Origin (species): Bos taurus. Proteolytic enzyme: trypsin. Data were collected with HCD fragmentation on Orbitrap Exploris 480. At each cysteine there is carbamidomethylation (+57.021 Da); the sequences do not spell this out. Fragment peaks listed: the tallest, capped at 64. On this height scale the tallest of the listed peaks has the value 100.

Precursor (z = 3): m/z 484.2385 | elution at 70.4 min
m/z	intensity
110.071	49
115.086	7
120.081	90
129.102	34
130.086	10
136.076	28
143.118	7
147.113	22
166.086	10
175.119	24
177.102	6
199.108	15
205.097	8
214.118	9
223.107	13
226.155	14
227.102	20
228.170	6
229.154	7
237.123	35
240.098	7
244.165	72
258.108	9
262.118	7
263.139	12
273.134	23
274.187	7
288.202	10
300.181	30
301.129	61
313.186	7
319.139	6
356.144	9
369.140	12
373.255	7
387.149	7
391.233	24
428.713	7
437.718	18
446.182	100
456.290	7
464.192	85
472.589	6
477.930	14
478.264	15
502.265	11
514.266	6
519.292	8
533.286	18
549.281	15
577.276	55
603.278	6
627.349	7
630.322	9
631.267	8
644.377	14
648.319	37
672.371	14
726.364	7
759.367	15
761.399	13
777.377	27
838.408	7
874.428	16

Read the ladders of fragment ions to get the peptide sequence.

Charge 3+ and m/z 484.2385 put the neutral mass of the precursor at 1449.694 Da.

With water plus a proton (19.018) as the starting point, the y ladder from the C-terminus reads:
y1 147.113: +128.095 = K
y2 244.165: +97.052 = P
y3 391.233: +147.068 = F
y4 519.292: +128.059 = Q
y6 777.377: +258.085 = perhaps E + E
y7 874.428: +97.051 = P
Subtracting the last y ion from MH+: 576.27 = a gap of unknown composition

b ions, from the N-terminus, starting at a proton (1.007):
b2 301.129: +300.122 = a gap (could be H + Y, or N + W, in either order)
b3 464.192: +163.063 = Y
b4 577.276: +113.084 = L/I

Reading, N- to C-terminus: [300.122 Da]YLP[258.085 Da]QFPK (unresolved stretches are given as masses). L = Leu or Ile.

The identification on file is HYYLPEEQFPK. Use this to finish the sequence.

HY weighs 300.122, for the gap of 300.122.
EE weighs 258.085, for the gap of 258.085.
The whole peptide comes to 1449.693 Da, against 1449.694 measured.

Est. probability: 0.99
Ions assigned:
147.113 y1
244.165 y2
391.233 y3
519.292 y4
777.377 y6
874.428 y7
437.718 y7(2+)
301.129 b2
464.192 b3
577.276 b4
129.102 y1-H2O
130.086 y1-NH3
226.155 y2-H2O
502.265 y4-NH3
630.322 y5-H2O
759.367 y6-H2O
428.713 y7-H2O(2+)
648.319 y10-H2O(2+)
446.182 b3-H2O
273.134 a2
549.281 a4
199.108 internal-PE-CO
227.102 internal-PE
240.098 internal-EQ-H2O
258.108 internal-EQ
356.144 internal-PEE
369.140 internal-EEQ-H2O
387.149 internal-EEQ
631.267 internal-PEEQF
110.071 imm(H)
120.081 imm(F)
136.076 imm(Y)